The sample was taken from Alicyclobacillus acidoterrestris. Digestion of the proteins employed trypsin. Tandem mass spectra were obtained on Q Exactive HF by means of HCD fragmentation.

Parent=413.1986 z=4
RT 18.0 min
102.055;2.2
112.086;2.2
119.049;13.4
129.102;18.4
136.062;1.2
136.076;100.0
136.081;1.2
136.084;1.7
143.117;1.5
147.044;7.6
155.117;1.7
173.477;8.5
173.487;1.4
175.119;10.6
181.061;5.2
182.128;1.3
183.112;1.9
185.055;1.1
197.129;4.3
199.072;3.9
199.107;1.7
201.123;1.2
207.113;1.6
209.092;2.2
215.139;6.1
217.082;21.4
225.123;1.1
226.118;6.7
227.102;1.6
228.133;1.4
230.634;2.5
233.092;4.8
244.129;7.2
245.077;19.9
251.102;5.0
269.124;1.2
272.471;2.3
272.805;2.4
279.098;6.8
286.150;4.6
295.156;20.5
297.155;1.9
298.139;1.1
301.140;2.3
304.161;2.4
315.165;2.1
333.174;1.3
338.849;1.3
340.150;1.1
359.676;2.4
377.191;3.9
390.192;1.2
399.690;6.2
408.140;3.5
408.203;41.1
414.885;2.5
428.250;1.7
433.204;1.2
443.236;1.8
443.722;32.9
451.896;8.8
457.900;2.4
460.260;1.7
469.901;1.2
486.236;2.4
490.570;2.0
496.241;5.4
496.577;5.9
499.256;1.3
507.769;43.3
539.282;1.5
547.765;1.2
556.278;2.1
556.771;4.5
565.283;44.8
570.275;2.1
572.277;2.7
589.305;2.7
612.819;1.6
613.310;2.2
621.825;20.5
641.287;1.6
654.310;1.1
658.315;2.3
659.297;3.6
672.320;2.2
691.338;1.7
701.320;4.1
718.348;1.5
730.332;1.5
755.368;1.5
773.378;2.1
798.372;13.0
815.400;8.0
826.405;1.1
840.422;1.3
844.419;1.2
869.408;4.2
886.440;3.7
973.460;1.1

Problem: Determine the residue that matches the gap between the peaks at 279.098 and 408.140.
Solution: The step is 129.042; glutamate (E) has residue mass 129.043 and matches it.

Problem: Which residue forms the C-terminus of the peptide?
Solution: Arginine (R)

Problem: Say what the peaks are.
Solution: 175.119 is y1, 304.161 is y2, 460.260 is y3, 230.634 is y3 2+, 589.305 is y4, 295.156 is y4 2+, 718.348 is y5, 359.676 is y5 2+, 815.400 is y6, 408.203 is y6 2+, 272.471 is y6 3+, 886.440 is y7, 443.722 is y7 2+, 507.769 is y8 2+, 338.849 is y8 3+, 565.283 is y9 2+, 377.191 is y9 3+, 621.825 is y10 2+, 414.885 is y10 3+, 457.900 is y11 3+, 496.241 is y12 3+, 279.098 is b2, 408.140 is b3, 286.150 is y2-H2O, 443.236 is y3-NH3, 572.277 is y4-NH3, 701.320 is y5-NH3, 798.372 is y6-NH3, 399.690 is y6-NH3 2+, 869.408 is y7-NH3, 499.256 is y8-NH3 2+, 556.278 is y9-H2O 2+, 556.771 is y9-NH3 2+, 612.819 is y10-H2O 2+, 613.310 is y10-NH3 2+, 251.102 is a2, 199.107 is internal PE-CO, 209.092 is internal PE-H2O, 217.082 is internal DE-CO, 227.102 is internal PE, 244.129 is internal DK, 245.077 is internal DE, 298.139 is internal APE, 315.165 is internal DKA, 428.250 is internal IDKA, 641.287 is internal PEERE, 102.055 is imm(E), 112.086 is imm(R-NH3), 136.076 is imm(Y), 496.577 is y12 3+ 13C

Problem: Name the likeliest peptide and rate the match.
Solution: YDEIDKAPEERER
How sure: 99%
Could also be: nothing close

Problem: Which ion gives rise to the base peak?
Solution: m/z 136.076 = imm(Y); the immonium ion of tyrosine.